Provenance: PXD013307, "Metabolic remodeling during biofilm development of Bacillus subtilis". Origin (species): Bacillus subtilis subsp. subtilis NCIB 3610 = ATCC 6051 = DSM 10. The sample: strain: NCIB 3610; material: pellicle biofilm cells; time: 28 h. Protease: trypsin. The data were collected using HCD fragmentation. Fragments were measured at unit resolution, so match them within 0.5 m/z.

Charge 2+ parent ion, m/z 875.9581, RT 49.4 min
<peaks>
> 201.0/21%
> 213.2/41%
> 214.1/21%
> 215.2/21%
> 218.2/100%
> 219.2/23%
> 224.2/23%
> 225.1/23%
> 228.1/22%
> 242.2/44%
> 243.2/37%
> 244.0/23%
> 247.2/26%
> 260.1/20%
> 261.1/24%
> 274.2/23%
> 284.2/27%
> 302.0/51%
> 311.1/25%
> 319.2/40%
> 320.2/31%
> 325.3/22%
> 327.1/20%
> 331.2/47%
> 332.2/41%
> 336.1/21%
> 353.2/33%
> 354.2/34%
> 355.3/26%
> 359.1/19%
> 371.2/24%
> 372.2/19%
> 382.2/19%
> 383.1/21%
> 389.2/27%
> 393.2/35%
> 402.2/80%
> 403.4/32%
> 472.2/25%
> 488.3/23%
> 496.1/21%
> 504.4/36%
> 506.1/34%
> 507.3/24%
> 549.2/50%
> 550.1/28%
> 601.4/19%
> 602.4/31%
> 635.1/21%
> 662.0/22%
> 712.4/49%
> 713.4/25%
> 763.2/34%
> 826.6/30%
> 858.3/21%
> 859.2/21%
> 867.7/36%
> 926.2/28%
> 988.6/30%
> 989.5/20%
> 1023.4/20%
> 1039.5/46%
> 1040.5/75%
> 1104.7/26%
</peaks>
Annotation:
- y2, 218.2
- y3, 331.2
- y4, 402.2
- y5, 549.2
- y6, 712.4
- y8, 988.6
- b2, 242.2
- b3, 371.2
- b6, 763.2
- b8, 1039.5
- y2-NH3, 201.0
- b2-H2O, 224.2
- b2-NH3, 225.1
- b3-H2O, 353.2
- b3-NH3, 354.2
- p-NH3²⁺, 867.7
- y6 13C, 713.4
- y8 13C, 989.5
Possible peptides:
* KLEYNDYIYFALAK (confident)
Modifications: none | Monoisotopic mass: 1749.8978 Da | Mass error: +2.2 ppm | Cleavages seen: 8 of 13 | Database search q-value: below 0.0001 | Protein: ESX secretion system protein YukC (yukC, P71070) | Location: 337-350 | Organism: Bacillus subtilis